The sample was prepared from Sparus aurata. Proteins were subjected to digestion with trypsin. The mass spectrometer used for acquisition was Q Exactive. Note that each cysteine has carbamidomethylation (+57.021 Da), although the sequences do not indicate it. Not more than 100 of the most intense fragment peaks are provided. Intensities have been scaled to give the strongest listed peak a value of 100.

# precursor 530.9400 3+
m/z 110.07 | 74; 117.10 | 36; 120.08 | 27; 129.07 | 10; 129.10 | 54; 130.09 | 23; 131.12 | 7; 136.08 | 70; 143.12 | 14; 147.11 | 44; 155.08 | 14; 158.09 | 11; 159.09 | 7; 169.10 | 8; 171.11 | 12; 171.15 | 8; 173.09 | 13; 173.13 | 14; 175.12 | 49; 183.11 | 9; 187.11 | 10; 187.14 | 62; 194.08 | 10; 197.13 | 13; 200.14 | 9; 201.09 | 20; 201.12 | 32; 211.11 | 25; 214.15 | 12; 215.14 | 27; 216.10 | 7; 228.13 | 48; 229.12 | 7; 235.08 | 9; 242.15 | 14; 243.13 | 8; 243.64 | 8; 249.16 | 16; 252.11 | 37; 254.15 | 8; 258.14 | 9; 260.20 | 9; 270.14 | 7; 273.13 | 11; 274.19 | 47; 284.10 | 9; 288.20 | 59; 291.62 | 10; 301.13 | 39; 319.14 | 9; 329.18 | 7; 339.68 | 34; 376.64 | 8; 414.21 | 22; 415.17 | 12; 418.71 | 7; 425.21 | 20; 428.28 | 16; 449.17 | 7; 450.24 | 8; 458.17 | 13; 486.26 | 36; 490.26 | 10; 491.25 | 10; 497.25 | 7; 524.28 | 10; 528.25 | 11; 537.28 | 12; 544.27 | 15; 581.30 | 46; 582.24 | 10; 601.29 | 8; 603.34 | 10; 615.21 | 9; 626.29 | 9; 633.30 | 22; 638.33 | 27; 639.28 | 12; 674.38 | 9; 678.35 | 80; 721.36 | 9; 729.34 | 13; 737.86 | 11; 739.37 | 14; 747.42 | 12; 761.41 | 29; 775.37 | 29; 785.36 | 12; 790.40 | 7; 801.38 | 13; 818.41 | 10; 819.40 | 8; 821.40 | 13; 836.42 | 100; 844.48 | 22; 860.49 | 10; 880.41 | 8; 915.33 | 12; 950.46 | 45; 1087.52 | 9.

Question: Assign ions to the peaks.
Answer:
175.12	y1
537.28	y4
638.33	y5
739.37	y6
836.42	y7
418.71	y7++
950.46	y8
1087.52	y9
544.27	y9++
228.13	b2
158.09	y1-NH3
721.36	y6-H2O
818.41	y7-H2O
819.40	y7-NH3
737.86	y12-NH3++
211.11	b2-NH3
486.26	b4-H2O
200.14	a2
414.21	internal-IYH
415.17	internal-YHN
528.25	internal-IYHN
110.07	imm H
120.08	imm F
136.08	imm Y

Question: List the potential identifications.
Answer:
1. VQIYHNPTTNTFR - 99%
Further peaks fit a co-eluting peptide: YHGHSMSDPGVSYR (3+), giving b2 301.13, y3 425.21, y4 524.28, y5 581.30, b5 582.24, y6 678.35, y8 880.41, b8 915.33